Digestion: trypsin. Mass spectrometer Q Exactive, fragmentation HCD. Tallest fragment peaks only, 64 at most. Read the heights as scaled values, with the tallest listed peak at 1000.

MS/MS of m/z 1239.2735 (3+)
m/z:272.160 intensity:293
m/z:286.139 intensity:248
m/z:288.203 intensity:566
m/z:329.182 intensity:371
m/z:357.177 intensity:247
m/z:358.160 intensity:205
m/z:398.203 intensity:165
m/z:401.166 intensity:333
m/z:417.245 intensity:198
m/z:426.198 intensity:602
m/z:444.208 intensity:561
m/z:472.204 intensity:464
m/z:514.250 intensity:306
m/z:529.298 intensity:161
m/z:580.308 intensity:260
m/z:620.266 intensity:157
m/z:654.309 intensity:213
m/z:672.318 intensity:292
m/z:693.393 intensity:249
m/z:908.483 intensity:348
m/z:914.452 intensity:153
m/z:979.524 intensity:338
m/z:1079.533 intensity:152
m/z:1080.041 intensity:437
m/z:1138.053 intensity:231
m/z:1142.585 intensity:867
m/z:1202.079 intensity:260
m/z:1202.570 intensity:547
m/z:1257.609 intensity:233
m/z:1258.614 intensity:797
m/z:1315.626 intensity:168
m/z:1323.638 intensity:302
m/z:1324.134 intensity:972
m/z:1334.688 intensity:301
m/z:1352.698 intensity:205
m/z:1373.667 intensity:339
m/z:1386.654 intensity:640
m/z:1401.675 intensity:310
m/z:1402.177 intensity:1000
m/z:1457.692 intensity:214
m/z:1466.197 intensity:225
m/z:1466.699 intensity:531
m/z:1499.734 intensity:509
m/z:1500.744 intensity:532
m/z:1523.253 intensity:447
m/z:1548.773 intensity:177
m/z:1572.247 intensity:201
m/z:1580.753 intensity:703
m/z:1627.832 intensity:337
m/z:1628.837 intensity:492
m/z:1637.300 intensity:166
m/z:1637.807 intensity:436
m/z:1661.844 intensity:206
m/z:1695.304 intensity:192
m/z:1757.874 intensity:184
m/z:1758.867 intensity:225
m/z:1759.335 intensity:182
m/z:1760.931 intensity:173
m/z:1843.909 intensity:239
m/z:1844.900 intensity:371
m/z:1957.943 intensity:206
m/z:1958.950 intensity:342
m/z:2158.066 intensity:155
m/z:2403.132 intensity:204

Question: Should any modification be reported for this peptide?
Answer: No, none to report.

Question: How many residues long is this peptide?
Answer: Peptide length = 33 residues.

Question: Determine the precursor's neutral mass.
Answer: Applying (m/z − 1.00728) × 3 yields 3714.799 Da.

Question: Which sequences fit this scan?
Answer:
  SLAGDIDLEGVMIEDSLNSEKLEDYANTLYELR (confidence 0.99)

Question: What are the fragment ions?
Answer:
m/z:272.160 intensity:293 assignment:b3
m/z:286.139 intensity:248 assignment:internal GDI
m/z:288.203 intensity:566 assignment:y2
m/z:329.182 intensity:371 assignment:b4
m/z:357.177 intensity:247 assignment:internal LAGD
m/z:358.160 intensity:205 assignment:internal DLE
m/z:398.203 intensity:165 assignment:?
m/z:401.166 intensity:333 assignment:internal GDID
m/z:417.245 intensity:198 assignment:y3
m/z:426.198 intensity:602 assignment:b5-H2O
m/z:444.208 intensity:561 assignment:b5
m/z:472.204 intensity:464 assignment:?
m/z:514.250 intensity:306 assignment:?
m/z:529.298 intensity:161 assignment:?
m/z:580.308 intensity:260 assignment:y4
m/z:620.266 intensity:157 assignment:?
m/z:654.309 intensity:213 assignment:b7-H2O
m/z:672.318 intensity:292 assignment:b7
m/z:693.393 intensity:249 assignment:y5
m/z:908.483 intensity:348 assignment:y7
m/z:914.452 intensity:153 assignment:b9
m/z:979.524 intensity:338 assignment:y8
m/z:1079.533 intensity:152 assignment:y18^2
m/z:1080.041 intensity:437 assignment:?
m/z:1138.053 intensity:231 assignment:?
m/z:1142.585 intensity:867 assignment:y9
m/z:1202.079 intensity:260 assignment:?
m/z:1202.570 intensity:547 assignment:?
m/z:1257.609 intensity:233 assignment:y10
m/z:1258.614 intensity:797 assignment:?
m/z:1315.626 intensity:168 assignment:?
m/z:1323.638 intensity:302 assignment:y22^2
m/z:1324.134 intensity:972 assignment:?
m/z:1334.688 intensity:301 assignment:?
m/z:1352.698 intensity:205 assignment:?
m/z:1373.667 intensity:339 assignment:?
m/z:1386.654 intensity:640 assignment:y11
m/z:1401.675 intensity:310 assignment:y24^2
m/z:1402.177 intensity:1000 assignment:y24^2 M+1
m/z:1457.692 intensity:214 assignment:y25-NH3^2
m/z:1466.197 intensity:225 assignment:y25^2
m/z:1466.699 intensity:531 assignment:y25^2 M+1
m/z:1499.734 intensity:509 assignment:y12
m/z:1500.744 intensity:532 assignment:y12 M+1
m/z:1523.253 intensity:447 assignment:?
m/z:1548.773 intensity:177 assignment:?
m/z:1572.247 intensity:201 assignment:?
m/z:1580.753 intensity:703 assignment:?
m/z:1627.832 intensity:337 assignment:y13
m/z:1628.837 intensity:492 assignment:y13 M+1
m/z:1637.300 intensity:166 assignment:?
m/z:1637.807 intensity:436 assignment:?
m/z:1661.844 intensity:206 assignment:?
m/z:1695.304 intensity:192 assignment:?
m/z:1757.874 intensity:184 assignment:?
m/z:1758.867 intensity:225 assignment:?
m/z:1759.335 intensity:182 assignment:?
m/z:1760.931 intensity:173 assignment:?
m/z:1843.909 intensity:239 assignment:y15
m/z:1844.900 intensity:371 assignment:y15 M+1
m/z:1957.943 intensity:206 assignment:y16
m/z:1958.950 intensity:342 assignment:y16 M+1
m/z:2158.066 intensity:155 assignment:y18
m/z:2403.132 intensity:204 assignment:?

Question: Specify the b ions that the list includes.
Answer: b3, b4, b5, b7 and b9.

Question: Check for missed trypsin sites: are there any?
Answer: 1 altogether: after K21.

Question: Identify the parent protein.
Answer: Phosphate acetyltransferase (pta, O52593, Acetivibrio thermocellus), residues 54 to 86.

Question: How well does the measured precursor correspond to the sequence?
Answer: The calculated value is m/z 1239.2680, and the resulting error is +4.4 ppm.